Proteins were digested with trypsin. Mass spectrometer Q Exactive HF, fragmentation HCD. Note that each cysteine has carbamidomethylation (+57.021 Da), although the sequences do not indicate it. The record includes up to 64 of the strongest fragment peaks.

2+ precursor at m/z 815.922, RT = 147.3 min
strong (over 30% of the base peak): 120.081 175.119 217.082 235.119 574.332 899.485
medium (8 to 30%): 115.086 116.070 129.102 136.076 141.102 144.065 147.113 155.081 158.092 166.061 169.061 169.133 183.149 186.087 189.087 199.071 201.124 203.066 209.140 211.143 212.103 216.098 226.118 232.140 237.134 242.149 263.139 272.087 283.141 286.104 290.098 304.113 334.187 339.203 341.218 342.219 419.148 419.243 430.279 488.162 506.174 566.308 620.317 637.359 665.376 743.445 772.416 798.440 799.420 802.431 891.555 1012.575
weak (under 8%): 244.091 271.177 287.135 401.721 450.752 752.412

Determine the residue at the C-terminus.
Residue: phenylalanine (F).

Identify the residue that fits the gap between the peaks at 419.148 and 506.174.
Gap: 87.026 | Match: serine (S) | Residue mass: 87.032

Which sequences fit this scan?
#1 DTSDSIIPHVFRPF (very strong)

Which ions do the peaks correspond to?
mz,ion
120.08,imm F
189.09,a2
199.07,b2-H2O
217.08,b2
263.14,y2
272.09,int. SDS-H2O
286.10,b3-H2O
290.10,int. SDS
304.11,b3
334.19,int. PHV
419.15,b4
419.24,y3
488.16,b5-H2O
506.17,b5
566.31,y4
637.36,int. PHVFR
665.38,y5
802.43,y6
899.49,y7
1012.58,y8

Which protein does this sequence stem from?
Dynein regulatory complex subunit 6 (DRC6, A8JHD7), residues 247 to 260.